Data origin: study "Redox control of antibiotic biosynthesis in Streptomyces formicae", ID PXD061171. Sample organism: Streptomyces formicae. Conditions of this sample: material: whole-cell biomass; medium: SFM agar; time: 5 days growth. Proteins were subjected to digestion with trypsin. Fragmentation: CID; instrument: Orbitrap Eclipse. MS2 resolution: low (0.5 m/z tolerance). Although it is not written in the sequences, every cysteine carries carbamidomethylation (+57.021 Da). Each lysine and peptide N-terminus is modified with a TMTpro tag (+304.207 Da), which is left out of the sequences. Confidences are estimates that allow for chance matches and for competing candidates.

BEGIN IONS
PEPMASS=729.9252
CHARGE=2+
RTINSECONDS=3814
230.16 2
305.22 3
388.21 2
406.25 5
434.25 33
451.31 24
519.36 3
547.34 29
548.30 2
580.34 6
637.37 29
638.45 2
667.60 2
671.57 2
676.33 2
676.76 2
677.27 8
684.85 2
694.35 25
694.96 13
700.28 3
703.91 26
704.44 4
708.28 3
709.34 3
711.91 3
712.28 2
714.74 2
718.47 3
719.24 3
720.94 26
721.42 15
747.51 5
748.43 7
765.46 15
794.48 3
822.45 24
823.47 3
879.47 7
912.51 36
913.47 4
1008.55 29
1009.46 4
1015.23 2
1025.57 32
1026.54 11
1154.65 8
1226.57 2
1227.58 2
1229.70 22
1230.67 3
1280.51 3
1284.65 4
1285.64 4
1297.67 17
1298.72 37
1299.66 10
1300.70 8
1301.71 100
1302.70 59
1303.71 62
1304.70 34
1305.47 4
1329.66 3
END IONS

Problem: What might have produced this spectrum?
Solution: EIFQGEK - 0.99

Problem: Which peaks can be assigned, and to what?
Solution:
406.25 → a1
434.25 → b1
451.31 → y1
519.36 → a2
547.34 → b2
548.30 → b2 isotope
580.34 → y2
637.37 → y3
638.45 → y3 isotope
676.33 → b3-H2O
694.35 → b3
720.94 → p-H2O 2+
747.51 → y4-H2O
748.43 → y4-NH3
765.46 → y4
794.48 → a4
822.45 → b4
823.47 → b4 isotope
879.47 → b5
912.51 → y5
913.47 → y5 isotope
1008.55 → b6
1009.46 → b6 isotope
1025.57 → y6
1026.54 → y6 isotope